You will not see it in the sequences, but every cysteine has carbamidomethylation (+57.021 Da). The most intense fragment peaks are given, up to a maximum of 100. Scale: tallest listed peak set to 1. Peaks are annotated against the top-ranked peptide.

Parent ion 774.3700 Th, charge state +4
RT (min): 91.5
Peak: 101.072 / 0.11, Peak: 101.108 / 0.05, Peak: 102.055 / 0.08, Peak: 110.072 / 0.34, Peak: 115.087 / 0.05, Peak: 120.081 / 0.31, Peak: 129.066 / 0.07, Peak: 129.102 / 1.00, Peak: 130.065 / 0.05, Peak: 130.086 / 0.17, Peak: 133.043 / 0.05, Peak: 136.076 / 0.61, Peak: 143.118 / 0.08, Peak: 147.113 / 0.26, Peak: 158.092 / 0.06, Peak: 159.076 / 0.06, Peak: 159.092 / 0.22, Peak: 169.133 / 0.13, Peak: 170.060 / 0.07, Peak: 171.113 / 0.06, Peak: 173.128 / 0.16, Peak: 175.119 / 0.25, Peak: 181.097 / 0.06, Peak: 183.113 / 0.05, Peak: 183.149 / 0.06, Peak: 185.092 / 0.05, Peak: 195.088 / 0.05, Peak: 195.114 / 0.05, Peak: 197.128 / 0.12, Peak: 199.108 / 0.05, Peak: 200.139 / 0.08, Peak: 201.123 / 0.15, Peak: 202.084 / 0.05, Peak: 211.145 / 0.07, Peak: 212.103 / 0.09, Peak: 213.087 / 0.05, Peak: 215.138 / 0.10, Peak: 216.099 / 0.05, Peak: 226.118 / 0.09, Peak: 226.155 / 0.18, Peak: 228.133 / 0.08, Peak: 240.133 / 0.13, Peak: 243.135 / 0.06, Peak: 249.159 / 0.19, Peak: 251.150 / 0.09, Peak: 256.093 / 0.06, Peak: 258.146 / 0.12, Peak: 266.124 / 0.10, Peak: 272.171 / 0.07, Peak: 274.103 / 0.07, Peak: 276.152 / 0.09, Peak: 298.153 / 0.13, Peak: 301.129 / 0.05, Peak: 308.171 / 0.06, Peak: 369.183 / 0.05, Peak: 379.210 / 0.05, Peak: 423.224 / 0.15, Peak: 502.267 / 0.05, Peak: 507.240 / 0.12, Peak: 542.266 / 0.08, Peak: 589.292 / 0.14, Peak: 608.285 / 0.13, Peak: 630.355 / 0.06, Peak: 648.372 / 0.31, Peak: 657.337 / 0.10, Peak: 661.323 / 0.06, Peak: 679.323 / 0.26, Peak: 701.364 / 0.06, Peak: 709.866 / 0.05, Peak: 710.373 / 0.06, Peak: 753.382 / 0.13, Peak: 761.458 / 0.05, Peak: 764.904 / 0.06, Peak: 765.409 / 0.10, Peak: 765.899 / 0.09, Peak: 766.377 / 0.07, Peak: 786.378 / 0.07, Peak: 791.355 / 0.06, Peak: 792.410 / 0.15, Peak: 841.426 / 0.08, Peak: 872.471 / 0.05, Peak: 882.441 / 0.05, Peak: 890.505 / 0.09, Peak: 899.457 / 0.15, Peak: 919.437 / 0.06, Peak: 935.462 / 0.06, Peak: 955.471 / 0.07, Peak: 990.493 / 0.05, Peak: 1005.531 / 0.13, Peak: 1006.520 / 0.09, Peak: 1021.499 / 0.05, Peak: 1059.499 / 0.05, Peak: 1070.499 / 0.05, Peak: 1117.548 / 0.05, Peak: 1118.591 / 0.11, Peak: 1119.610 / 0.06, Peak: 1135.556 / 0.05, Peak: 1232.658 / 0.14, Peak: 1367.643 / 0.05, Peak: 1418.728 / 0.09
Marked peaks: 129.102 y1-H2O, 136.076 immonium Y, 110.072 immonium H, 120.081 immonium F, 147.113 y1, 679.323 y7, 249.159 a2, 130.086 y1-NH3, 792.410 y8, 608.285 y6, 507.240 y5, 266.124 int(AGH), 542.266 b5, 841.426 b8, 786.378 b14-H2O++, 955.471 y9, 308.171 int(GHL), 379.210 int(AGHL), 133.043 immonium C(cam), 1070.499 y10, 101.108 immonium K
Rank 1: IYAGHLADVDCVKFHPNSN(+0.98)YLATGSTDK [45%] or IYAGHLADVDCVKFHPN(+0.98)SNYLATGSTDK [40%]
The peaks do not settle the modification site.
Protein: TAF5-like RNA polymerase II p300/CBP-associated factor-associated factor 65 kDa subunit 5L (TAF5L, O75529)
Protein positions: 421-448
Taxon: Homo sapiens
Observed mass: 3093.451 Da

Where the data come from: Sample species: Homo sapiens. Recorded for this sample: material: peripheral blood mononuclear cells; treatment: inflammatory stimulation; extract: nuclear proteins; method: Q Exactive LC-MS/MS. Cleavage enzyme: trypsin. Fragmentation type: HCD.